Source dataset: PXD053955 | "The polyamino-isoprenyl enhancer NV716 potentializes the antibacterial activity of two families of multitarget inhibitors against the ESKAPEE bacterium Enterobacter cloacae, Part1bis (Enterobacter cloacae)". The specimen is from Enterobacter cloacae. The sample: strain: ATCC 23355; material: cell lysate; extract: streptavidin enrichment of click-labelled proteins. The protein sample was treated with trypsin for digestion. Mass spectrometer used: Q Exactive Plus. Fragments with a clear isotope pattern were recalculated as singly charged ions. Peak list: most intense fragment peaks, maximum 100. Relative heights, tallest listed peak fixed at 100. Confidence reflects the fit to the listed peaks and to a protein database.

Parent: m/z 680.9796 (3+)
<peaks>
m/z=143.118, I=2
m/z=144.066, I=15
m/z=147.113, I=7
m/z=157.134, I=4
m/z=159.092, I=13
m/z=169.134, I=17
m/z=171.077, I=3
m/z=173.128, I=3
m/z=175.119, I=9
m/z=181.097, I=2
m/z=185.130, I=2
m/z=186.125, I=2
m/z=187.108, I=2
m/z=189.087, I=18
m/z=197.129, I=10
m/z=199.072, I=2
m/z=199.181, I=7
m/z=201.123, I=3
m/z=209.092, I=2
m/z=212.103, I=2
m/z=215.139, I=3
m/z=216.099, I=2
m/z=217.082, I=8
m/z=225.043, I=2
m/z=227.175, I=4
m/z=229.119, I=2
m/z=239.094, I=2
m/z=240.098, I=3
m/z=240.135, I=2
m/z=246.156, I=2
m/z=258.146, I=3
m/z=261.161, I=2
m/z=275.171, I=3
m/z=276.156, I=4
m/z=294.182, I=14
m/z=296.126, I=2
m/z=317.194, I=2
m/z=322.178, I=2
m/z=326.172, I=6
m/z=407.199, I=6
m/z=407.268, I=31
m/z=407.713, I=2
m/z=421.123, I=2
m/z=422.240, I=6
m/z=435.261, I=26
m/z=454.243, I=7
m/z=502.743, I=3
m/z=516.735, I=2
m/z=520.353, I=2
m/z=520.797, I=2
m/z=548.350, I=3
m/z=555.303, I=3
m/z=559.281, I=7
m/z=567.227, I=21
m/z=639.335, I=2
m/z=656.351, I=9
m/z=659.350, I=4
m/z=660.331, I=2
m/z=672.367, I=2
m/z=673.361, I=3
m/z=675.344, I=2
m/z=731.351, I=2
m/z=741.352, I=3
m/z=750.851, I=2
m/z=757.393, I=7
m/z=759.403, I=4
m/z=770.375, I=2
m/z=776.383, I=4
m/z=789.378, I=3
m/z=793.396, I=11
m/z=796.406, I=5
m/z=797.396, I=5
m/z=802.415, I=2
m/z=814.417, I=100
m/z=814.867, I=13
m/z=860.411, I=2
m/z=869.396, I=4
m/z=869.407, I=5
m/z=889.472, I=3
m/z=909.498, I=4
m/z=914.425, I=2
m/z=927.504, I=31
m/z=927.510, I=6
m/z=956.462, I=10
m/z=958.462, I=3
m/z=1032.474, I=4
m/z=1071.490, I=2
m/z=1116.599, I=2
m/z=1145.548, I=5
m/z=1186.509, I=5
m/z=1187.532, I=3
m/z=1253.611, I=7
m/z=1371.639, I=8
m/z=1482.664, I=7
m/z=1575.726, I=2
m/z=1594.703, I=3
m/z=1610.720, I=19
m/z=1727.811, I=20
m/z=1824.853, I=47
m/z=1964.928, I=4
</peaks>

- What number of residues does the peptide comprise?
  Length: 17 residues.

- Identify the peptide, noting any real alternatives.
  DTPVEQGKDDYLIC(cam)MEK
How sure: 99%

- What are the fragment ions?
  - 147.113: y(1)
- 189.087: a(2)
- 199.072: b(2)-H2O
- 217.082: b(2)
- 258.146: y(2)-H2O
- 276.156: y(2)
- 296.126: b(3)-H2O
- 326.172: int. PVE
- 407.199: y(3)
- 421.123: int. C(cam)ME
- 567.227: y(4)
- 741.352: y(12)-H2O++
- 776.383: y(6)-NH3
- 793.396: y(6)
- 814.867: y(13)++
- 956.462: y(7)
- 1071.490: y(8)
- 1186.509: y(9)
- 1371.639: y(11)
- 1482.664: y(12)-NH3
- 1610.720: y(13)-H2O
- 1727.811: y(14)
- 1824.853: y(15)